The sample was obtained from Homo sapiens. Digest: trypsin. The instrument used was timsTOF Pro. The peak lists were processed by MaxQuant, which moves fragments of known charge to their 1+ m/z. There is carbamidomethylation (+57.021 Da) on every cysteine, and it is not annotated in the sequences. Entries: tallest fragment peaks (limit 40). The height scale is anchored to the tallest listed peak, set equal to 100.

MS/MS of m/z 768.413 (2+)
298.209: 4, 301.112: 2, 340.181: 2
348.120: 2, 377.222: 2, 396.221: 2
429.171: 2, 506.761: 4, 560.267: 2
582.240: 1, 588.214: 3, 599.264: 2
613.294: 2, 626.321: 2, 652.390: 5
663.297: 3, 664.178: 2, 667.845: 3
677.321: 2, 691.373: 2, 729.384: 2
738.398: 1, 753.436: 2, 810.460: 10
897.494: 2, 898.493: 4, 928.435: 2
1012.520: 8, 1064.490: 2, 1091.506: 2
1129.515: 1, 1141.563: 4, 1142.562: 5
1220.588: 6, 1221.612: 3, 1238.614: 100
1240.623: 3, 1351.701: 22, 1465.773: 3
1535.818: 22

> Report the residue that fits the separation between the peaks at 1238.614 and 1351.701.
gap=113.087; residue=leucine or isoleucine (L/I); residue mass=113.084

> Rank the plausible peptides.
ALLPEDSGTHQVLR
Confidence: 0.99

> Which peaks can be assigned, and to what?
y9++ = 506.761, y5 = 652.390, y12-NH3++ = 667.845, y6 = 753.436, y7 = 810.460, y8 = 897.494, y9 = 1012.520, y10 = 1141.563, y10 isotope = 1142.562, y11 = 1238.614, y12 = 1351.701, prec = 1535.818